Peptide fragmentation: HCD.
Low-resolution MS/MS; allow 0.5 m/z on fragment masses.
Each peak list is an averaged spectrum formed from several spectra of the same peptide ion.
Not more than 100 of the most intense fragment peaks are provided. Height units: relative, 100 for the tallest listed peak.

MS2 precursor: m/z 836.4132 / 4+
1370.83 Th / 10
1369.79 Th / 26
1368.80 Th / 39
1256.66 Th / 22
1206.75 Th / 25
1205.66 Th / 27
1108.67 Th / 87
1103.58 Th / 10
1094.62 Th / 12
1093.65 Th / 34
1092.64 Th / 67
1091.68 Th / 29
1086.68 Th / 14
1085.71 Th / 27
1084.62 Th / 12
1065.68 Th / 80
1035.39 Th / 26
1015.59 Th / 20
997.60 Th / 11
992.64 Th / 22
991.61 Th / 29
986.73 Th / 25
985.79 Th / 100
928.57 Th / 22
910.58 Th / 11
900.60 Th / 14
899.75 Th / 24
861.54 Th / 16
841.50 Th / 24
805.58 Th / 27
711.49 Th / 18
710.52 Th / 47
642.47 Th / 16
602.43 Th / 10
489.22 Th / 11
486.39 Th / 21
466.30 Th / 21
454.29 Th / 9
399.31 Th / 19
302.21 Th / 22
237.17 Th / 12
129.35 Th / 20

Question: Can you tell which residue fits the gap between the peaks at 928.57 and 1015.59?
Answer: Spacing 87.02 -> serine (S), residue mass 87.03.

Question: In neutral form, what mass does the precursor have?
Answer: The expression (m/z − 1.00728) × 4 evaluates to 3341.624 Da.

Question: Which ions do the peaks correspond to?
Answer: 486.39 (y4), 642.47 (y5 +R), 805.58 (y6 +Y), 991.61 (y7 +W), 1092.64 (y8 +T), 1205.66 (y9 +I), 1368.80 (y10 +Y), 899.75 (y14^2+), 985.79 (y16^2+ +GD), 1035.39 (y17^2+ +V), 1085.71 (y18^2+ +T), 399.31 (b3 +LER), 710.52 (b6 +PVD), 841.50 (b7 +M), 928.57 (b8 +S), 1015.59 (b9 +S), 910.58 (b8-H2O), 997.60 (b9-H2O), 1084.62 (b10-H2O), 1256.66 (b12-H2O), 711.49 (b6 iso1), 992.64 (y7 iso1), 1093.65 (y8 iso1), 1206.75 (y9 iso1), 1369.79 (y10 iso1)

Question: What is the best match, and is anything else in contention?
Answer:
- LERPVDMSSSATVGDNSDIYITWYRPLEK 99%

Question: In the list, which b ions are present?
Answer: b3, b6, b7, b8 and b9.

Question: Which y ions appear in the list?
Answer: y4, y5, y6, y7, y8, y9, y10, y14, y16, y17 and y18.